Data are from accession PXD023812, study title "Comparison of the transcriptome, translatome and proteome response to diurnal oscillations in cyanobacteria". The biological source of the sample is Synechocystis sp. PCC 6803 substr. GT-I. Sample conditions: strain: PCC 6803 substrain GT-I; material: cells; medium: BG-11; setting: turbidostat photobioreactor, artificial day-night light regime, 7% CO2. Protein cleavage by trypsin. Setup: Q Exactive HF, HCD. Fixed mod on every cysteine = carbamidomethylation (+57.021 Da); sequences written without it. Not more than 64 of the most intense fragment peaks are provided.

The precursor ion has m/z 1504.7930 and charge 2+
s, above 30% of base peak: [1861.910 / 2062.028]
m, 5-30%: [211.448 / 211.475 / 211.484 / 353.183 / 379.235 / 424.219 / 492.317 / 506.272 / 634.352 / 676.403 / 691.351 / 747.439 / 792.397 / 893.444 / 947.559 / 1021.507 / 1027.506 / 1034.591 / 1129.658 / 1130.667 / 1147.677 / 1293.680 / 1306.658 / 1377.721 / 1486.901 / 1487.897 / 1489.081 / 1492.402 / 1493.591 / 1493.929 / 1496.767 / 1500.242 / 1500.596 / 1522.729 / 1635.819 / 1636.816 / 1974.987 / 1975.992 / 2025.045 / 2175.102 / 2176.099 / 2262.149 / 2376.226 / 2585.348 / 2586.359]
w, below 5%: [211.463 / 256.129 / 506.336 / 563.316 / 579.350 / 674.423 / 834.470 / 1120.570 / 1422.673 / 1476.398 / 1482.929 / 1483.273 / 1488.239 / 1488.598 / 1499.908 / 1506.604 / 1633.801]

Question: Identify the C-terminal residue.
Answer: Residue: arginine (R).

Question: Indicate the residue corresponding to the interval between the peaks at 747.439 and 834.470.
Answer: Gap 87.031: serine (S), residue mass 87.032.

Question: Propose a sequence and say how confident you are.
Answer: APSPAPLLSLSLPELTDWVQTTGQPAYR (prob. 99%)

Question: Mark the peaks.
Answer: 506.272 [y4], 691.351 [y6 +GQ], 792.397 [y7 +T], 893.444 [y8 +T], 1021.507 [y9 +Q], 1120.570 [y10 +V], 1306.658 [y11 +W], 1522.729 [y13 +TD], 1635.819 [y14 +L], 1861.910 [y16 +PE], 1974.987 [y17 +L], 2062.028 [y18 +S], 2175.102 [y19 +L], 2262.149 [y20 +S], 2585.348 [y23 +PLL], 256.129 [b3 +APS], 353.183 [b4 +P], 424.219 [b5 +A], 634.352 [b7 +PL], 747.439 [b8 +L], 834.470 [b9 +S], 947.559 [b10 +L], 1034.591 [b11 +S], 1147.677 [b12 +L], 1129.658 [b12-H2O], 379.235 [int(PAPL)], 492.317 [int(PAPLL)], 563.316 [int(PSPAPL)], 579.350 [int(PAPLLS)], 1130.667 [b12-H2O isotope], 1636.816 [y14 isotope], 1975.992 [y17 isotope], 2176.099 [y19 isotope], 2586.359 [y23 isotope]

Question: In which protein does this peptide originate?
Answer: Probable dual-specificity RNA methyltransferase RlmN (rlmN, Q55880), residues 2 to 29.

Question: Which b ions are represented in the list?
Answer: b3, b4, b5, b7, b8, b9, b10, b11 and b12.

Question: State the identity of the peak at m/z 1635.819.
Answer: Identity of m/z 1635.819: y14 - the last 14 residues (LTDWVQTTGQPAYR), charge 1+.